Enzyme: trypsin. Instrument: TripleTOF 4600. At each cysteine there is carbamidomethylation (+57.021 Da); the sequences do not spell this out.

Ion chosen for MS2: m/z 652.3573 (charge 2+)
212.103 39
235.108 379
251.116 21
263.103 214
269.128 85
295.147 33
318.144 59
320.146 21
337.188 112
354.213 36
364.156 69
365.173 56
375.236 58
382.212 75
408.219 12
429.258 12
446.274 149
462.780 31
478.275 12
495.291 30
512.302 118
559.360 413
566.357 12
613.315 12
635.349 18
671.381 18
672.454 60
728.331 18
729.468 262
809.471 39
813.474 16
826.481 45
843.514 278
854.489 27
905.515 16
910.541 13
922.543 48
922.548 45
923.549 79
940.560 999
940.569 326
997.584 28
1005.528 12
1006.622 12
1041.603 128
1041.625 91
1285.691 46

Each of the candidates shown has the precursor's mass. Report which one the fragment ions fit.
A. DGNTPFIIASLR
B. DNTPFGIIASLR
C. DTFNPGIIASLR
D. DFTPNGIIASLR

D = DFTPNGIIASLR.

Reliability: 99%
Peak assignments: 375.236: y3+, 446.274: y4+, 559.360: y5+, 672.454: y6+, 729.468: y7+, 843.514: y8+, 940.560: y9+, 1041.603: y10+, 263.103: b2+, 364.156: b3+, 826.481: y8-NH3+, 922.548: y9-H2O+, 923.549: y9-NH3+, 512.302: y10-H2O++, 728.331: b7-NH3+, 235.108: a2+, 212.103: internal PN, 269.128: internal PNG, 382.212: internal PNGI